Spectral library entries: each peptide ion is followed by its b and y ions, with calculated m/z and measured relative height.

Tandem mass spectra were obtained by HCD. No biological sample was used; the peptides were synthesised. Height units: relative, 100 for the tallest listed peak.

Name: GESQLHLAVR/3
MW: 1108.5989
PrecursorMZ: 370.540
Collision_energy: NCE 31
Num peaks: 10
175.12 43 y1
187.07 25 b2
274.19 13 y2
298.19 68 y5²⁺
345.22 60 y3
354.73 18 y6²⁺
458.31 100 y4
462.27 17 y8²⁺
595.37 84 y5
708.45 52 y6

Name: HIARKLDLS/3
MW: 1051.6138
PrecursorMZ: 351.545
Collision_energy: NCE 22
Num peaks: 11
106.05 53 y1
110.07 16 immonium H
219.13 5 y2
251.15 15 b2
303.70 1 b5²⁺
360.24 6 b6²⁺
401.74 4 y7²⁺
417.75 97 b7²⁺
458.28 11 y8²⁺
474.29 100 b8²⁺
834.49 3 b7

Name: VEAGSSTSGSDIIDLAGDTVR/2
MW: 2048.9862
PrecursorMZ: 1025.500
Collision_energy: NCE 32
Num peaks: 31
175.12 25 y1
229.12 61 b2
274.19 9 y2
300.16 18 b3
357.18 14 b4
375.24 59 y3
444.21 8 b5
490.26 10 y4
531.24 5 b6
547.28 68 y5
618.32 76 y6
632.29 3 b7
719.32 3 b8
731.40 89 y7
846.43 100 y8
863.37 6 b10
911.44 5 y19²⁺
959.52 88 y9
978.40 6 b11
1072.60 44 y10
1091.49 5 b12
1187.63 39 y11
1204.57 2 b13
1274.66 35 y12
1331.68 81 y13
1418.71 85 y14
1519.76 42 y15
1606.79 35 y16
1693.82 12 y17
1750.85 9 y18
1821.88 7 y19

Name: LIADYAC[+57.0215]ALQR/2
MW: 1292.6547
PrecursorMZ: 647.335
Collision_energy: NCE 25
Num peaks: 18
175.12 5 y1
227.18 38 b2
298.21 9 b3
303.18 5 y2
413.24 8 b4
416.26 4 y3
441.22 3 y7²⁺
487.30 6 y4
534.25 12 y9²⁺
576.30 5 b5
590.79 4 y10²⁺
647.34 96 b6
718.37 28 y6
881.43 22 y7
991.49 1 b9
996.46 28 y8
1067.49 100 y9
1180.58 2 y10

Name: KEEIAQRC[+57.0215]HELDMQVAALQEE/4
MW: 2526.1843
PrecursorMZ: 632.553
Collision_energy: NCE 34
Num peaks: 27
148.06 57 y1
258.14 2 b2
277.10 11 y2
405.16 5 y3
427.87 2 b10³⁺
500.27 2 b4
503.91 20 b12³⁺
518.25 2 y4
547.59 12 b13³⁺
576.78 5 b9²⁺
590.28 64 b14³⁺
623.30 16 b15³⁺
641.30 11 b10²⁺
646.98 7 b16³⁺
670.66 1 b17³⁺
697.85 9 b11²⁺
699.37 1 b6
755.36 42 b12²⁺
756.85 5 y13²⁺
757.36 3 y19³⁺
820.88 36 b13²⁺
884.91 100 b14²⁺
934.44 30 b15²⁺
969.96 19 b16²⁺
1005.48 20 b17²⁺
1015.50 2 b8
1062.02 2 b18²⁺

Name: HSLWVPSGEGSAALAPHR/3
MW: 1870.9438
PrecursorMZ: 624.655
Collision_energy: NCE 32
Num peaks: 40
175.12 16 y1
205.12 7 y3²⁺
225.10 17 b2
240.64 4 y4²⁺
297.18 3 y5²⁺
312.18 4 y2
332.70 4 y6²⁺
338.18 10 b3
360.70 1 b6²⁺
368.22 3 y7²⁺
409.23 61 y3
411.73 2 y8²⁺
440.24 2 y9²⁺
480.27 61 y4
524.26 26 b4
525.75 3 b10²⁺
569.27 4 b11²⁺
576.79 1 y12²⁺
593.35 54 y5
604.79 2 b12²⁺
623.33 100 b5
625.32 27 y13²⁺
640.31 2 b13²⁺
664.39 51 y6
674.85 2 y14²⁺
720.38 1 b6
735.43 25 y7
807.41 5 b7
822.46 11 y8
864.44 6 b8
879.48 22 y9
993.48 5 b9
1008.52 3 y10
1050.50 4 b10
1065.54 7 y11
1137.53 2 b11
1152.58 7 y12
1208.57 2 b12
1249.63 6 y13
1279.61 5 b13

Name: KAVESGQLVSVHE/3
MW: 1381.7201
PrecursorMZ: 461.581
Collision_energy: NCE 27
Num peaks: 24
148.06 8 y1
200.14 2 b2
236.11 2 y4²⁺
285.12 53 y2
285.65 14 y5²⁺
286.66 2 b6²⁺
299.21 8 b3
342.19 7 y6²⁺
350.68 10 b7²⁺
384.19 13 y3
406.22 1 y7²⁺
407.23 4 b8²⁺
428.25 11 b4
456.76 2 b9²⁺
471.22 100 y4
500.28 2 b10²⁺
515.28 11 b5
542.77 1 y10²⁺
570.29 92 y5
572.30 23 b6
683.37 47 y6
700.36 90 b7
811.43 2 y7
813.45 39 b8

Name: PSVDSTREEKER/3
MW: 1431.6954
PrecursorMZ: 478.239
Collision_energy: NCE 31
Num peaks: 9
175.12 8 y1
185.09 7 b2
399.19 2 b4
432.26 2 y3
517.76 18 y8²⁺
575.28 18 y9²⁺
624.81 33 y10²⁺
668.33 100 y11²⁺
690.34 2 y5

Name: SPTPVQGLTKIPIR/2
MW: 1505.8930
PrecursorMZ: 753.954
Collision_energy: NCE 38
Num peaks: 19
175.12 42 y1
185.09 45 b2
286.14 17 b3
383.19 9 b4
385.26 64 y3
449.30 4 y8²⁺
482.26 4 b5
498.34 21 y4
513.33 20 y9²⁺
562.86 11 y10²⁺
611.39 32 y11²⁺
626.43 17 y5
727.48 38 y6
840.57 19 y7
897.59 93 y8
1025.65 74 y9
1124.71 25 y10
1221.77 100 y11
1322.82 24 y12

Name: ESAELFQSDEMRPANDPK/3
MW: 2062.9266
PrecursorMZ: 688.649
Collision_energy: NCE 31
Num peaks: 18
147.11 6 y1
217.08 4 b2
244.17 100 y2
288.12 7 b3
417.16 5 b4
529.26 2 y9²⁺
530.25 2 b5
630.29 8 y11²⁺
641.33 4 y6
694.32 13 y12²⁺
767.85 21 y13²⁺
824.39 10 y14²⁺
888.91 3 y15²⁺
924.43 3 y16²⁺
928.47 2 y8
1057.51 1 y9
1259.57 4 y11
1387.63 1 y12